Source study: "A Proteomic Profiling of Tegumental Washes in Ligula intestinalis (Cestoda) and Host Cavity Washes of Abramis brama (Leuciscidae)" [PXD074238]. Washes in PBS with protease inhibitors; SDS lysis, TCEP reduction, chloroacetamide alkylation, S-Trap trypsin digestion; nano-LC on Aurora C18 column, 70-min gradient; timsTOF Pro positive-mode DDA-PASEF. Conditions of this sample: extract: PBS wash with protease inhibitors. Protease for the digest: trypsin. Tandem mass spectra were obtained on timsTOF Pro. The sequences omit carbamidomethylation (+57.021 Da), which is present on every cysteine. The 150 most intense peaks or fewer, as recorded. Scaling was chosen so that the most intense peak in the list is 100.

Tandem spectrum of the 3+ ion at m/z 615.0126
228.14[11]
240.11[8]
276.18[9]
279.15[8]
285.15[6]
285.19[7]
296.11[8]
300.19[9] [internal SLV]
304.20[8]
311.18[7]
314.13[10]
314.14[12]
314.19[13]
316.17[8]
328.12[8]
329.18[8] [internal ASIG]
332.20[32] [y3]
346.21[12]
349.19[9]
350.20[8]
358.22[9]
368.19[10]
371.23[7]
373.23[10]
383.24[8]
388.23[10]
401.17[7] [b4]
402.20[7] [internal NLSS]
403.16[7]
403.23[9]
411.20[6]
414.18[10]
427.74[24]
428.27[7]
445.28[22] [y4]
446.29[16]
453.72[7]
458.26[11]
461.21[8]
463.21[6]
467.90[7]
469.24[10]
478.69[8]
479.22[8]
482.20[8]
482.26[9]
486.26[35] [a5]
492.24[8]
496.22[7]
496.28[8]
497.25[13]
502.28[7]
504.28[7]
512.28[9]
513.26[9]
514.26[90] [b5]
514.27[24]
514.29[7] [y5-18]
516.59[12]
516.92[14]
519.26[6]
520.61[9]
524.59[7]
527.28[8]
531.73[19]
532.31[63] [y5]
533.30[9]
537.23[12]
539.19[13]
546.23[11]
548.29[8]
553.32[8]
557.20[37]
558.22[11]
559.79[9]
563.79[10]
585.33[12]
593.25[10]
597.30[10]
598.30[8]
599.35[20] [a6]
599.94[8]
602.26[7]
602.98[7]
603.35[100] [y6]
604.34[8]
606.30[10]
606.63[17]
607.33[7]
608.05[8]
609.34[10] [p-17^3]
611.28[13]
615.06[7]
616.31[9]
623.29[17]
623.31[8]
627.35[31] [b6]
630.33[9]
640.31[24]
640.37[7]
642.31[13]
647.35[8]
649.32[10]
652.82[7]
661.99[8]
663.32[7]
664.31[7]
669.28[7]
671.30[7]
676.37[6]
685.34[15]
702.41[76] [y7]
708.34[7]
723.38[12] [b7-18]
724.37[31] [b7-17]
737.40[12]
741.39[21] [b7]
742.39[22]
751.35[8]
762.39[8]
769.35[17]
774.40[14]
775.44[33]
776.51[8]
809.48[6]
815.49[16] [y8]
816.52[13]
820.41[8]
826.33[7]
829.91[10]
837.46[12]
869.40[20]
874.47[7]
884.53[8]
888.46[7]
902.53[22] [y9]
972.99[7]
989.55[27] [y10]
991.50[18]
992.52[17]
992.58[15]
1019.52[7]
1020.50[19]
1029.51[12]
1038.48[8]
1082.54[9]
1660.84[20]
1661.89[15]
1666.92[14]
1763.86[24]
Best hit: TQGNIINLSSLVASIGQK
P(correct): 0.99
Modifications: none
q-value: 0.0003